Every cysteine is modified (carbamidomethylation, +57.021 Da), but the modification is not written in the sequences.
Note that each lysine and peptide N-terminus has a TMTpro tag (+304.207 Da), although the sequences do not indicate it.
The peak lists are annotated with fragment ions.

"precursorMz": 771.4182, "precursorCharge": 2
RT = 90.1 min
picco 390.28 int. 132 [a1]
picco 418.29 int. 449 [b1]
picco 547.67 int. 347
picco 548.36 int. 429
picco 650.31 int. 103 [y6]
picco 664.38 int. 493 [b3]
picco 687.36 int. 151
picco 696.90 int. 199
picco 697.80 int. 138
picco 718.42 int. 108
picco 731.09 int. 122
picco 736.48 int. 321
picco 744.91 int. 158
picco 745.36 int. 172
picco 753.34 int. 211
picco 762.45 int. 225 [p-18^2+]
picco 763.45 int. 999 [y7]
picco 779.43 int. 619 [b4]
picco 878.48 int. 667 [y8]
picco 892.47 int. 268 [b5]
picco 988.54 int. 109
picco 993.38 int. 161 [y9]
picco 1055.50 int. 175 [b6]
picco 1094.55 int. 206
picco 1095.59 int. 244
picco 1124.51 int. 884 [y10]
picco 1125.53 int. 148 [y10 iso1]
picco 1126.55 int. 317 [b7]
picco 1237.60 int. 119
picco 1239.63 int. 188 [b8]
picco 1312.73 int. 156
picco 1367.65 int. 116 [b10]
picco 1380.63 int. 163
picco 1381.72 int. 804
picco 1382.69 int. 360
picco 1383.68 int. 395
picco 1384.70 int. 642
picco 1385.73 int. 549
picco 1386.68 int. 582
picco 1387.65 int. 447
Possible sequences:
1) IMDDLYAIGAR [high, 99%]
Share of listed intensity explained: 45%
Cleavages seen: 9 of 10
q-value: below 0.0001
Protein: ATP phosphoribosyltransferase (hisG, A0A291Q3Y4)
Protein positions: 260-270
Measured neutral mass: 1540.822 Da
Order taken from the database: G9-A10

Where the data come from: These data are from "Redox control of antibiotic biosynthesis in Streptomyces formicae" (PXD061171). Sample species: Streptomyces formicae. Conditions of this sample: material: whole-cell biomass; medium: SFM agar; time: 5 days growth. Proteolytic enzyme: trypsin. MS instrument: Orbitrap Eclipse | fragmentation: CID. Fragment m/z values are accurate only to about 0.5.